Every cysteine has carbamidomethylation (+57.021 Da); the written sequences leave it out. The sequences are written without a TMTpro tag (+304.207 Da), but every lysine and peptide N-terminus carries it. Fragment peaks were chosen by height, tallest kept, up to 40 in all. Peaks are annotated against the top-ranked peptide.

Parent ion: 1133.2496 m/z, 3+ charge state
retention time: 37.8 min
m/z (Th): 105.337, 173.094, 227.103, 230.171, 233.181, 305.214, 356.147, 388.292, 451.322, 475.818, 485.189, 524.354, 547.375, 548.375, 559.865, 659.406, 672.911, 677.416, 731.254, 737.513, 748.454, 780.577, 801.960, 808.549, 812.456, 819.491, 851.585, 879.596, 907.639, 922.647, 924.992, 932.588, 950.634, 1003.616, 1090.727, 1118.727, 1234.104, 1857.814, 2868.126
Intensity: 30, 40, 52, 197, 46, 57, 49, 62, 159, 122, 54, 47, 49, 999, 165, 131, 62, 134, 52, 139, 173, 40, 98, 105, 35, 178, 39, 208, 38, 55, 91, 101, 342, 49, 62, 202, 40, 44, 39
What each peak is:
451.32,y1+
548.38,y2+
677.42,y3+
748.45,y4+
819.49,y5+
932.59,y6+
1003.62,y7+
737.51,b1+
808.55,b2+
879.60,b3+
950.63,b4+
475.82,b4++
524.35,b5++
1118.73,b6+
559.87,b6++
672.91,b8++
801.96,b10++
924.99,b12++
659.41,y3-H2O+
851.59,a3+
1090.73,a6+
227.10,int(PE)
356.15,int(PEE)
485.19,int(PEEE)
731.25,int(PEEEMD)
305.21,cleaved tag
Top hit: KAAAPAPEEEMDECEQALAAEPK (90%)
Modifications: only the fixed ones
Chemical formula: C127[13C]21H240N30[15N]6O49S2
Theoretical neutral mass: 3396.7363 Da
Error: -2.7 ppm
Matched intensity: 84%
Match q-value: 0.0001

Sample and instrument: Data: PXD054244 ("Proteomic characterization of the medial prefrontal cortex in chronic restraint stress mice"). Origin (species): Mus musculus. Digested with trypsin. What were the spectra measured on? Orbitrap Fusion Lumos.